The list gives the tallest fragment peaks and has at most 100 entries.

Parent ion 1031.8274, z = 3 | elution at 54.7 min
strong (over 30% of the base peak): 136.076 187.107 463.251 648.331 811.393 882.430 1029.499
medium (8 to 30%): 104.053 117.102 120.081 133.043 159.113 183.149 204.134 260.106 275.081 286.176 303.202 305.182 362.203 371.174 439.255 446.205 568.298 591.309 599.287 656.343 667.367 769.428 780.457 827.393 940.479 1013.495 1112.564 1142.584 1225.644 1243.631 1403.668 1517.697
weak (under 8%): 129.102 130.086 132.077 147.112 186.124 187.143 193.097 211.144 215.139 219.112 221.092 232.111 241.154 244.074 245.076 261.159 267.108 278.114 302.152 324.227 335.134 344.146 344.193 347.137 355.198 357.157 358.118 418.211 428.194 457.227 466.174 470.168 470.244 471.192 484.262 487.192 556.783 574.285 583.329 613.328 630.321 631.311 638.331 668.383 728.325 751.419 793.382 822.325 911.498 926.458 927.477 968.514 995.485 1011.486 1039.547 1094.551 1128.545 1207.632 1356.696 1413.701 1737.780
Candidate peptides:
1. SVVC[+57.0215]PILDEVIMGYNC[+57.0215]TIFAYGQTGTGK 99%
PTMs: carbamidomethylation on C4 and carbamidomethylation on C16
Elemental formula: C136H213N33O43S3
Monoisotopic mass: 3092.4657 Da
Precursor mass error: -1.7 ppm
Explained intensity: 86%
Bonds covered: 24 of 27
Fragment matches:
147.112: y1 +K
204.134: y2 +G
305.182: y3 +T
362.203: y4 +G
463.251: y5 +T
591.309: y6 +Q
648.331: y7 +G
811.393: y8 +Y
882.430: y9 +A
1029.499: y10 +F
1142.584: y11 +I
1243.631: y12 +T
1403.668: y13 +C[+57.0215]
1517.697: y14 +N
1737.780: y16 +GY
187.107: b2 +SV
286.176: b3 +V
446.205: b4 +C[+57.0215]
656.343: b6 +PI
769.428: b7 +L
1013.495: b9 +DE
1112.564: b10 +V
1225.644: b11 +I
1356.696: b12 +M
1413.701: b13 +G
129.102: y1-H2O
130.086: y1-NH3
186.124: y2-H2O
344.193: y4-H2O
574.285: y6-NH3
630.321: y7-H2O
793.382: y8-H2O
1011.486: y10-H2O
428.194: b4-H2O
638.331: b6-H2O
751.419: b7-H2O
995.485: b9-H2O
1094.551: b10-H2O
1207.632: b11-H2O
159.113: a2
418.211: a4
183.149: internal PI-CO
187.143: internal TI-CO
193.097: internal GY-CO
211.144: internal PI
215.139: internal TI
219.112: internal FA
221.092: internal GY
232.111: internal VC[+57.0215]-CO
245.076: internal DE
260.106: internal VC[+57.0215]
261.159: internal IF
275.081: internal NC[+57.0215]
278.114: internal YN
302.152: internal IMG
324.227: internal PIL
335.134: internal GYN
344.146: internal DEV
357.157: internal VC[+57.0215]P
371.174: internal C[+57.0215]PI
439.255: internal PILD
457.227: internal LDEV
466.174: internal MGYN
470.244: internal VC[+57.0215]PI
568.298: internal PILDE
667.367: internal PILDEV
104.053: M immonium
120.081: F immonium
133.043: C(cam) immonium
136.076: Y immonium

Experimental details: Derived from Homo sapiens. Conditions of this sample: strain: HEK293; material: cells; extract: anti-FLAG immunoprecipitate. Protein cleavage by trypsin. MS2 fragmentation method: HCD.